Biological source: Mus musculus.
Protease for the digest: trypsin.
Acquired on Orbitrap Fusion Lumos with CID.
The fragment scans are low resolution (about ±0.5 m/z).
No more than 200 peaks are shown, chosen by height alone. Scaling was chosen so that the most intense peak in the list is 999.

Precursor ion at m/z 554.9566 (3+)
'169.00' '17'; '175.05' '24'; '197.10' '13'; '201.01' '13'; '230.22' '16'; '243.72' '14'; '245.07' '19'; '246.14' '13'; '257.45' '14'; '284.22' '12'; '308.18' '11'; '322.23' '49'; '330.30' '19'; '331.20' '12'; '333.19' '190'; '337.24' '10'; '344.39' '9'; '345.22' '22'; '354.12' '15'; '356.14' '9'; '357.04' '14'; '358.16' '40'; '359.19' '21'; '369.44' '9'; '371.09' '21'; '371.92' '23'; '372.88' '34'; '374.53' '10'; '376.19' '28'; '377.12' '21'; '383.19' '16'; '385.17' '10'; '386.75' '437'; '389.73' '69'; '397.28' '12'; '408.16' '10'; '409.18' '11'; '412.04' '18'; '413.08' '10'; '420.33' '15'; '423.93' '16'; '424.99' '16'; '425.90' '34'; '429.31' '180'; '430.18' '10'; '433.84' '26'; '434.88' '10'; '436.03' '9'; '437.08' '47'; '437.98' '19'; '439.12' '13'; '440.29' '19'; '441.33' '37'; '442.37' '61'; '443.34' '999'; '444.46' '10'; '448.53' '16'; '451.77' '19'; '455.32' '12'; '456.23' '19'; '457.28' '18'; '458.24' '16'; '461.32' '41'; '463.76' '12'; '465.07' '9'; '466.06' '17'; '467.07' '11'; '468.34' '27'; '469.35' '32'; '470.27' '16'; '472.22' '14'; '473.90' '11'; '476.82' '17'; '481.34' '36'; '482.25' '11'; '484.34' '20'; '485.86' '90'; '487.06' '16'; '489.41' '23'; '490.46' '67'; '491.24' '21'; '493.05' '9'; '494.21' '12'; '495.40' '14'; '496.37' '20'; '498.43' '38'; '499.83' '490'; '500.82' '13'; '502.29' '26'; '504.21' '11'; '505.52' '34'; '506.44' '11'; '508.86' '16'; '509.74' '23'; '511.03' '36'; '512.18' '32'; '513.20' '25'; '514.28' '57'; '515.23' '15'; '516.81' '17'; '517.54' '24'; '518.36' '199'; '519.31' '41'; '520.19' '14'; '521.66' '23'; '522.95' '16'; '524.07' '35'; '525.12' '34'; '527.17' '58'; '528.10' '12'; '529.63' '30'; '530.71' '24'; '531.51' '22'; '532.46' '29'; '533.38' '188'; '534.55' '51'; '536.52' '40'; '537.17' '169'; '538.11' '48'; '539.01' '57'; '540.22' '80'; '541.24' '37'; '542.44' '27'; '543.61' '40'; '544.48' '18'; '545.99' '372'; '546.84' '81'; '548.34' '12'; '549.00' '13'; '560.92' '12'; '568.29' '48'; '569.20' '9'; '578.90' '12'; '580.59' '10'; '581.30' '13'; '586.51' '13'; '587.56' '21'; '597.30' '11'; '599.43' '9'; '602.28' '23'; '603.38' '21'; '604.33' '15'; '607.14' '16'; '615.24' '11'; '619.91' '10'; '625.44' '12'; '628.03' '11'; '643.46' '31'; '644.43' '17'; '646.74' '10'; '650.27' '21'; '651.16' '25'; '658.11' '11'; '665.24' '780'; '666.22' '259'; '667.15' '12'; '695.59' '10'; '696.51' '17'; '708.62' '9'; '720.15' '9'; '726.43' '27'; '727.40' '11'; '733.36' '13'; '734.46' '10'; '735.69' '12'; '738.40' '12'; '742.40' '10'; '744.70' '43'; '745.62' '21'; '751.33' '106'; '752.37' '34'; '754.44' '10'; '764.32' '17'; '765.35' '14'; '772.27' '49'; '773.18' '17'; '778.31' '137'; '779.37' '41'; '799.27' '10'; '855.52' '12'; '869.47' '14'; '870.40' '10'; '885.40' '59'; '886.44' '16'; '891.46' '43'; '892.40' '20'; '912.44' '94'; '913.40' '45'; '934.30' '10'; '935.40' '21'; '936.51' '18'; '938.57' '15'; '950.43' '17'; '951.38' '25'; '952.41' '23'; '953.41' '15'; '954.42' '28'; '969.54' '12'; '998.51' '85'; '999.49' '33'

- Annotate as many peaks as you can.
  175.05 y1, 568.29 y4, 665.24 y5, 333.19 y5++, 778.31 y6, 891.46 y7, 514.28 b2, 772.27 b4, 386.75 b4++, 885.40 b5, 443.34 b5++, 998.51 b6, 499.83 b6++, 515.23 b2 M+1, 569.20 y4 M+1, 666.22 y5 M+1, 773.18 b4 M+1, 779.37 y6 M+1, 886.44 b5 M+1, 892.40 y7 M+1, 999.49 b6 M+1

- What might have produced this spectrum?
  (tmt)-FHEEILPMFDR
Estimated probability: 99%

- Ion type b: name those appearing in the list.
  b2, b4, b5 and b6.

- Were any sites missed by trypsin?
  No site was missed.

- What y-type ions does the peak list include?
  y1, y4, y5, y6 and y7.